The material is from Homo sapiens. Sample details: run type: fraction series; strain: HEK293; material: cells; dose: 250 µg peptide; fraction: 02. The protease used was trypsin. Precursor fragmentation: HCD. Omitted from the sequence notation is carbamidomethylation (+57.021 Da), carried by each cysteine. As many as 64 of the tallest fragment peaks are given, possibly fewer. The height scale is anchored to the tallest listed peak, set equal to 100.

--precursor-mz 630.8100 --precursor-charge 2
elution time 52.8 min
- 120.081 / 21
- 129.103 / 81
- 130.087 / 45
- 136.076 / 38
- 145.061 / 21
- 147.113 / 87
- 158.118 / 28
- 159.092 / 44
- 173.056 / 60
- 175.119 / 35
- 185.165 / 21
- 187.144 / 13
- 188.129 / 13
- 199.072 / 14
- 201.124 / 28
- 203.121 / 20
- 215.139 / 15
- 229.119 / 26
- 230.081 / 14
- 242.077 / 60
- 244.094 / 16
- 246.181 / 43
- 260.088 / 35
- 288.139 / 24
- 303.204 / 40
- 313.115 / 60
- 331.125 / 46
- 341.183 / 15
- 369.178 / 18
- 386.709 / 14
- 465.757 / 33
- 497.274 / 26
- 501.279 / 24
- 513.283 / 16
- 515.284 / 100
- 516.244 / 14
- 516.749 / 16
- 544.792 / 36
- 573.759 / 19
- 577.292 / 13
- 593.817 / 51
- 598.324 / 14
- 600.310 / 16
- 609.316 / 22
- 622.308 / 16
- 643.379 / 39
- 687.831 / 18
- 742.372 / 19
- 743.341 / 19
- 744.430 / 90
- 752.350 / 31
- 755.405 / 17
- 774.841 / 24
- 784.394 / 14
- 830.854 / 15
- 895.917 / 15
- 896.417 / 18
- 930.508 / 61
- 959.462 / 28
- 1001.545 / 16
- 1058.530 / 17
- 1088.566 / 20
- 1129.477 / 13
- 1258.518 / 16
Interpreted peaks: y1 +K 147.11, y2 +V 246.18, y3 +G 303.20, y5 +PD 515.28, y6 +K 643.38, y7 +T 744.43, y8 +W 930.51, y8(2+) 465.76, y9 +A 1001.55, y9(2+) 501.28, y10 +S 1088.57, y10(2+) 544.79, b1 +[Carbamyl]-E 173.06, b2 +S 260.09, b3 +A 331.13, y1-18 129.10, y1-17 130.09, y5-18 497.27, b2-18 242.08, b3-18 313.12, a1 145.06, precursor-17(2+) 622.31, int. KPD 341.18, int. PDGV 369.18, int. WTKP 513.28, Imm-W 159.09
Match: [Carbamyl]-ESAWTKPDGVK (90%)
Modifications: carbamylation on the N-terminus | Molecular formula: C55H85N15O19 | Theoretical neutral mass: 1259.6146 Da | Mass error: -7.3 ppm | Explained intensity: 59% | Species: Homo sapiens | Neutral mass: 1259.605 Da